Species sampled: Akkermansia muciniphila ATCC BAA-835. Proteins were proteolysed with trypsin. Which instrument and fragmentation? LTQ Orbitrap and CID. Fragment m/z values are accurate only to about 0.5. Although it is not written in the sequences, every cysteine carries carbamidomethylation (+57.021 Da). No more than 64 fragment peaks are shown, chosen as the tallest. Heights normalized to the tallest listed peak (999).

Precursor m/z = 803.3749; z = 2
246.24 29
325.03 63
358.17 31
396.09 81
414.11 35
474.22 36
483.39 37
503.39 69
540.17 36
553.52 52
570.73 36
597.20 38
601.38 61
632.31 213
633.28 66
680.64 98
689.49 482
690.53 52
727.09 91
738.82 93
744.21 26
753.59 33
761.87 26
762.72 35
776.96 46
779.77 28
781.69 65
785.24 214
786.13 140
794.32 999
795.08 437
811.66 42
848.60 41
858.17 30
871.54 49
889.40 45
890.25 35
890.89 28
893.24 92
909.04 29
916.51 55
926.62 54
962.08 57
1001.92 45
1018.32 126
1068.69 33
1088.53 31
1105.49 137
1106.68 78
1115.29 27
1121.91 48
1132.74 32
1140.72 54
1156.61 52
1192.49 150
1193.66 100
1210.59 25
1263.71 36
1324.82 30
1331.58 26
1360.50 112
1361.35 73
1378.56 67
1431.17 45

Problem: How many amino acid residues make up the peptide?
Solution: Number of residues: 14.

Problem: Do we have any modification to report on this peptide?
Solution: No.

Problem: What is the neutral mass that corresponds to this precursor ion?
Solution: Result 1604.735 Da; calc: (m/z − 1.00728) × 2.

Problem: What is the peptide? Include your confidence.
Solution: EVNASSEQEEKEAR
Match confidence: secure

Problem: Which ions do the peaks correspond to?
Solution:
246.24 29 y2
325.03 63 b3-H2O
358.17 31 y3-NH3
396.09 81 b4-H2O
414.11 35 b4
474.22 36 none
483.39 37 none
503.39 69 y4
540.17 36 none
553.52 52 none
570.73 36 none
597.20 38 none
601.38 61 none
632.31 213 y5
633.28 66 y5 isotope
680.64 98 none
689.49 482 y12^2
690.53 52 none
727.09 91 none
738.82 93 y13^2
744.21 26 none
753.59 33 none
761.87 26 none
762.72 35 none
776.96 46 none
779.77 28 none
781.69 65 none
785.24 214 none
786.13 140 none
794.32 999 prec-H2O^2
795.08 437 none
811.66 42 none
848.60 41 none
858.17 30 none
871.54 49 none
889.40 45 y7
890.25 35 none
890.89 28 none
893.24 92 none
909.04 29 none
916.51 55 none
926.62 54 none
962.08 57 none
1001.92 45 none
1018.32 126 y8
1068.69 33 none
1088.53 31 y9-NH3
1105.49 137 y9
1106.68 78 y9 isotope
1115.29 27 none
1121.91 48 none
1132.74 32 none
1140.72 54 none
1156.61 52 none
1192.49 150 y10
1193.66 100 y10 isotope
1210.59 25 none
1263.71 36 none
1324.82 30 none
1331.58 26 none
1360.50 112 b12
1361.35 73 b12 isotope
1378.56 67 none
1431.17 45 none

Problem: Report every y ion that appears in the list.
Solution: y2, y4, y5, y7, y8, y9, y10, y12 and y13.

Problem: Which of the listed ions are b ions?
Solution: b4 and b12.

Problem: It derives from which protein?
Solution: Ankyrin (Amuc_1063, B2UR04), residues 54 to 67.

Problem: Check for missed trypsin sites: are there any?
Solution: The sequence shows 1: after K11.